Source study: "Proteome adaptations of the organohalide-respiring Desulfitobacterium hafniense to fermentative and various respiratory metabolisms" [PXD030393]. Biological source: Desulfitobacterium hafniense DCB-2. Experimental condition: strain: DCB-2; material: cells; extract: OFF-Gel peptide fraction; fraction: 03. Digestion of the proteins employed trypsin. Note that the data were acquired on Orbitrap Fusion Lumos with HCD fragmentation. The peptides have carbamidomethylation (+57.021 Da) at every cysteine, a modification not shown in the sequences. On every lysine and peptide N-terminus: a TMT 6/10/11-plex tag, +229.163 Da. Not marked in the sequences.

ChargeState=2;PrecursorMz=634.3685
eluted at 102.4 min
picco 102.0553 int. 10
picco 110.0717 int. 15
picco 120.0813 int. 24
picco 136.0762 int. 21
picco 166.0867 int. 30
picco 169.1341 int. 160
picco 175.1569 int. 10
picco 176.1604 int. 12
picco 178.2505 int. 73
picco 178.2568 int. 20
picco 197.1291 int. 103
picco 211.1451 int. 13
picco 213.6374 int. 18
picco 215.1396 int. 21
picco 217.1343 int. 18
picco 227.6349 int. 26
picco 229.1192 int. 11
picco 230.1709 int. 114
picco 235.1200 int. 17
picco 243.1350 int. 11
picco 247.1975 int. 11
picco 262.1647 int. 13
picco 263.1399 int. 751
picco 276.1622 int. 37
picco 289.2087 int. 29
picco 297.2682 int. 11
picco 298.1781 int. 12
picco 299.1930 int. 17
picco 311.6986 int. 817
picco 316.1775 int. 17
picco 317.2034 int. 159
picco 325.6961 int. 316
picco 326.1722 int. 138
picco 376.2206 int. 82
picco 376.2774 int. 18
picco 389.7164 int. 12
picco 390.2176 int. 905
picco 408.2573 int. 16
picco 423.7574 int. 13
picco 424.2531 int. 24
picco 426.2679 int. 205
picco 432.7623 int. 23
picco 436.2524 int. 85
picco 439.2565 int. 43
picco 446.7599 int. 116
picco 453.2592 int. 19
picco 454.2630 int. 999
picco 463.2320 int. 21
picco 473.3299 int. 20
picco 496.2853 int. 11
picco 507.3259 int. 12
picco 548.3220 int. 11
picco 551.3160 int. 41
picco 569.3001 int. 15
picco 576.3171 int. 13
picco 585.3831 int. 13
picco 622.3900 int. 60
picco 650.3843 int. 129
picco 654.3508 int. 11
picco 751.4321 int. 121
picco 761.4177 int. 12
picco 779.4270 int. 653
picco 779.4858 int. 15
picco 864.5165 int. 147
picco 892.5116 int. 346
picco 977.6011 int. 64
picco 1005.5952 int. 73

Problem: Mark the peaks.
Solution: y1 166.0867; y2 263.1399; y3 376.2206; b1 317.2034; b2 454.2630; b3 551.3160; b4 650.3843; b4++ 325.6961; b5 779.4270; b5++ 390.2176; b6 892.5116; b6++ 446.7599; b7 1005.5952; b2-H2O 436.2524; b5-H2O 761.4177; a1 289.2087; a2 426.2679; a4 622.3900; a5 751.4321; a6 864.5165; a7 977.6011; internal-PV-CO 169.1341; internal-PV 197.1291; internal-IP 211.1451; internal-EL-CO 215.1396; internal-VE 229.1192; internal-HP 235.1200; internal-EL 243.1350; internal-PVE 326.1722; internal-PVEL 439.2565; internal-HPVE 463.2320; E immonium 102.0553; H immonium 110.0717; F immonium 120.0813; tag ion 230.1709

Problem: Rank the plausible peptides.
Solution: SHPVELIPF
Confidence in the match: 99%
Close rivals: -